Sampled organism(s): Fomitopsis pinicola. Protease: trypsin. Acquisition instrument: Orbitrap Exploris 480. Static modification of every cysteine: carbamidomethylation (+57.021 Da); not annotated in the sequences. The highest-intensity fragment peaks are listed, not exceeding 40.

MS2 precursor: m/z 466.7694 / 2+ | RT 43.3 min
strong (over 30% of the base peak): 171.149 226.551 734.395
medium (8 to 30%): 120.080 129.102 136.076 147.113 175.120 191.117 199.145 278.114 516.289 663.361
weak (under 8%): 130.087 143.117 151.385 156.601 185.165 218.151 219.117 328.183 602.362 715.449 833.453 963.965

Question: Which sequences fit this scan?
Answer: {"VVAFNLNR": "99%"}

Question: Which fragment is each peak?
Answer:
* 734.395 = y_6
* 171.149 = a_2
* 120.080 = F immonium
* 663.361 = y_5
* 199.145 = b_2
* 516.289 = y_4
* 175.120 = y_1
* 833.453 = y_7

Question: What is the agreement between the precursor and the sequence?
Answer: That is an error of +0.3 ppm, since the calculated m/z is 466.7693.

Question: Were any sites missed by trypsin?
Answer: The peptide contains none.

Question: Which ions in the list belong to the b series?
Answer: b2.

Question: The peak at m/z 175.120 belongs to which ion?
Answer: The peak at m/z 175.120 is the ion y_1, which here means the last residue (R), charge 1+.